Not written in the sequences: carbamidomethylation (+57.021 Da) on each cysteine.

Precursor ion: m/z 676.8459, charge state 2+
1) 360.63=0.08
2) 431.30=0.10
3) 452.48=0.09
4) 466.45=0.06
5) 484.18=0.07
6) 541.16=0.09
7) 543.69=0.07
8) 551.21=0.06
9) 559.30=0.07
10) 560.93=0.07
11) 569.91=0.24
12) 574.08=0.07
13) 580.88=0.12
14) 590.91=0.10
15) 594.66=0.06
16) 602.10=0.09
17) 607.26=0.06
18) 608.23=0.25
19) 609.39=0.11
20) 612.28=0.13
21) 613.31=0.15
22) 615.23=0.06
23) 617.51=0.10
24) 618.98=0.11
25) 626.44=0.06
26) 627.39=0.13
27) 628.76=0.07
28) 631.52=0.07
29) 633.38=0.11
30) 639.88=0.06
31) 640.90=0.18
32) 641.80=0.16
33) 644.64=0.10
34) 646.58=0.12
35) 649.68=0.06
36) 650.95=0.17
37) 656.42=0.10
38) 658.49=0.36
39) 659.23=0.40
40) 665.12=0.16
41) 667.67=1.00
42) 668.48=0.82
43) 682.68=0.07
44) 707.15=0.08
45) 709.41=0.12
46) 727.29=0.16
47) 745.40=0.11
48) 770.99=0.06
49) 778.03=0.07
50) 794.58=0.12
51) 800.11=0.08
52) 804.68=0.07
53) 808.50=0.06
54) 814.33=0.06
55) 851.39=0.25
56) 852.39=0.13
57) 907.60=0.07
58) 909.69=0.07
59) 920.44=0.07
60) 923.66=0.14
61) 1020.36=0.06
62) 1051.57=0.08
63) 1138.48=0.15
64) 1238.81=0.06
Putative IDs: {"TLSEAGSVGTFQR": 0.99}
Modified residues: none
Formula: C57H93N17O21
Precursor error: +3.0 ppm
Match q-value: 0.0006
From protein: Uncharacterized protein (KP509_06G019300, A0A8T2UDZ7)
Location: 760-772
Protein's organism: Ceratopteris richardii
Residues the ladder does not order: T10-R13
Matched peaks:
1) 360.63=0.08 [unassigned]
2) 431.30=0.10 [b4]
3) 452.48=0.09 [unassigned]
4) 466.45=0.06 [unassigned]
5) 484.18=0.07 [b5-H2O]
6) 541.16=0.09 [b6-H2O]
7) 543.69=0.07 [unassigned]
8) 551.21=0.06 [y4]
9) 559.30=0.07 [b6]
10) 560.93=0.07 [unassigned]
11) 569.91=0.24 [y11²⁺]
12) 574.08=0.07 [unassigned]
13) 580.88=0.12 [unassigned]
14) 590.91=0.10 [unassigned]
15) 594.66=0.06 [unassigned]
16) 602.10=0.09 [unassigned]
17) 607.26=0.06 [unassigned]
18) 608.23=0.25 [y5]
19) 609.39=0.11 [y5 13C]
20) 612.28=0.13 [unassigned]
21) 613.31=0.15 [unassigned]
22) 615.23=0.06 [unassigned]
23) 617.51=0.10 [unassigned]
24) 618.98=0.11 [unassigned]
25) 626.44=0.06 [y12²⁺]
26) 627.39=0.13 [unassigned]
27) 628.76=0.07 [unassigned]
28) 631.52=0.07 [unassigned]
29) 633.38=0.11 [unassigned]
30) 639.88=0.06 [unassigned]
31) 640.90=0.18 [unassigned]
32) 641.80=0.16 [unassigned]
33) 644.64=0.10 [unassigned]
34) 646.58=0.12 [unassigned]
35) 649.68=0.06 [unassigned]
36) 650.95=0.17 [unassigned]
37) 656.42=0.10 [unassigned]
38) 658.49=0.36 [unassigned]
39) 659.23=0.40 [unassigned]
40) 665.12=0.16 [unassigned]
41) 667.67=1.00 [precursor-H2O²⁺]
42) 668.48=0.82 [unassigned]
43) 682.68=0.07 [unassigned]
44) 707.15=0.08 [y6]
45) 709.41=0.12 [unassigned]
46) 727.29=0.16 [b8-H2O]
47) 745.40=0.11 [b8]
48) 770.99=0.06 [unassigned]
49) 778.03=0.07 [unassigned]
50) 794.58=0.12 [y7]
51) 800.11=0.08 [unassigned]
52) 804.68=0.07 [unassigned]
53) 808.50=0.06 [unassigned]
54) 814.33=0.06 [unassigned]
55) 851.39=0.25 [y8]
56) 852.39=0.13 [y8 13C]
57) 907.60=0.07 [unassigned]
58) 909.69=0.07 [unassigned]
59) 920.44=0.07 [unassigned]
60) 923.66=0.14 [unassigned]
61) 1020.36=0.06 [unassigned]
62) 1051.57=0.08 [y10]
63) 1138.48=0.15 [y11]
64) 1238.81=0.06 [unassigned]

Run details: The sample originates from Ceratopteris richardii. Sample details: run type: fraction series; material: frond extract; extract: native extract, size exclusion chromatography. Protein cleavage by trypsin. MS instrument: Orbitrap Fusion. MS2 resolution: low (0.5 m/z tolerance).